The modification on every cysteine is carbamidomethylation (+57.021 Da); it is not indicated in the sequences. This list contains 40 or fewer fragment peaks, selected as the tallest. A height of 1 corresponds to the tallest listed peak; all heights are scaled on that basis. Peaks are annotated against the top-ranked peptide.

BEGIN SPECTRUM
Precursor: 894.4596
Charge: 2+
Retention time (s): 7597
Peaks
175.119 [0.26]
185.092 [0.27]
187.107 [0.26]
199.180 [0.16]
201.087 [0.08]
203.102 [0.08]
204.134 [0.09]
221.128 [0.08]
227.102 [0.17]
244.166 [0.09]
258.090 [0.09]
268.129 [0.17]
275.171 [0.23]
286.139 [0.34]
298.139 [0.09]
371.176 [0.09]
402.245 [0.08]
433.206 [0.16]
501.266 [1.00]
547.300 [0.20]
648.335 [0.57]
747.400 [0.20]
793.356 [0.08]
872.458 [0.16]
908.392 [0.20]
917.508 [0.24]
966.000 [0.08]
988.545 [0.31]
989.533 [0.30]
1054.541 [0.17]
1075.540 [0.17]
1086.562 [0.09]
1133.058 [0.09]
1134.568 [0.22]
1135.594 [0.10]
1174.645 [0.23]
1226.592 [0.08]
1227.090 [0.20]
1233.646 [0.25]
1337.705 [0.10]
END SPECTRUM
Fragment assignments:
204.134 y2 +GK
275.171 y3 +A
501.266 y5 +PE
648.335 y6 +F
747.400 y7 +V
917.508 y9 +GL
988.545 y10 +A
1174.645 y12 +SV
1337.705 y13 +Y
203.102 b2 +TT
187.107 y2-NH3
185.092 b2-H2O
286.139 b3-H2O
433.206 b4-H2O
201.087 int(EA)
227.102 int(PE)
298.139 int(PEA)
ID: TTTFYSVAGLVFPEAGK (0.99)
Modifications: none; Intensity explained: 56%; Cleavages seen: 10 of 16; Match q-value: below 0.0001; Protein: Lipopolysaccharide export system ATP-binding protein LptB (SPO0079, Q5LWN2); Location: 54-70; Observed mass: 1786.905 Da; Order not fixed by the main ion series: T3-F4, S6-V7, G9-L10, P13-E14, G16-K17

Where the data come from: Species in the dataset: Alteromonas macleodii and Ruegeria pomeroyi DSS-3. Conditions of this sample: strain: DSS-3; material: cells; medium: acetate. enzyme=trypsin. The mass spectrometer was Orbitrap Fusion.